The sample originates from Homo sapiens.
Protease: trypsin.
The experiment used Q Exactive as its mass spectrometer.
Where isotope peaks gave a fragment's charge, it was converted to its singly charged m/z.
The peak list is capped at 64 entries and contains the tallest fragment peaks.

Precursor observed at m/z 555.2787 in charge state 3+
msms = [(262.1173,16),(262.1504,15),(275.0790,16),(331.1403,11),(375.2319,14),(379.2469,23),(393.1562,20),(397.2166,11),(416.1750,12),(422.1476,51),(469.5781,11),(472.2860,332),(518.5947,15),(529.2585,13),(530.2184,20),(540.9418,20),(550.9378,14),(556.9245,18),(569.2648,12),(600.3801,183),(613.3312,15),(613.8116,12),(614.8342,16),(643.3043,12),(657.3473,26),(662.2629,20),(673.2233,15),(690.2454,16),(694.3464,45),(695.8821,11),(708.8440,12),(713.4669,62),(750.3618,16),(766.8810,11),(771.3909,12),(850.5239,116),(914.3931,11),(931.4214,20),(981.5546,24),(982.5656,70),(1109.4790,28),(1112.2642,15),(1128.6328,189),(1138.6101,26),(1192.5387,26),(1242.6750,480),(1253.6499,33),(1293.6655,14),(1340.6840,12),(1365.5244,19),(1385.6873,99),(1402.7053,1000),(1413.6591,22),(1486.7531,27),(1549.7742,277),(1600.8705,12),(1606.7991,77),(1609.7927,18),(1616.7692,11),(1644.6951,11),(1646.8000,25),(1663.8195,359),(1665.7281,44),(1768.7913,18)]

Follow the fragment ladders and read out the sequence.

The 3+ precursor ion, m/z 555.2787, has neutral mass 1662.814 Da.

y series (read from the C-terminus; start 19.018, water plus a proton):
y2 262.1504: +243.1326 = possibly D + K, or R + S
y3 375.2319: +113.0815 = L/I
y4 472.2860: +97.0541 = P
y5 600.3801: +128.0941 = K
y6 713.4669: +113.0868 = L/I
y7 850.5239: +137.0570 = H
y8 981.5546: +131.0307 = M
y9 1128.6328: +147.0782 = F
y10 1242.6750: +114.0422 = N
y11 1402.7053: +160.0303 = C(+57.02)
y12 1549.7742: +147.0689 = F
y13 1606.7991: +57.0249 = G
MH+ exceeds the last y ion by 57.02, corresponding to G

b-ion ladder, read starting at the N-terminus, from a single proton (1.007):
b? 262.1173: +261.1100 = possibly F + N
b? 422.1476: +160.0303 = C(+57.02)
b? 1192.5387: +770.3911 = an unassigned stretch

Sequence with mass gaps: GGFC[+57.0215]NFMHLKPL{243.1326}. Each L may be isoleucine.

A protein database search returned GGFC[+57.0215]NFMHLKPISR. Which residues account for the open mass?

243.1326: SR, 243.133 by calculation
Total: 1662.812 Da calculated, 1662.814 Da from the precursor.

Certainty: 0.99
Marked peaks:
b3	262.1173
y2	262.1504
internal C[+57.0215]N	275.0790
y3	375.2319
internal HLK	379.2469
internal NFM	393.1562
internal FMH	416.1750
b4	422.1476
y4	472.2860
internal FMHL	529.2585
internal NFMH	530.2184
y5	600.3801
y10-NH3(2+)	613.3312
y6	713.4669
y12-NH3(2+)	766.8810
y7	850.5239
y8	981.5546
y9	1128.6328
b10	1192.5387
y10	1242.6750
y11-NH3	1385.6873
y11	1402.7053
y12	1549.7742
y13	1606.7991
precursor	1663.8195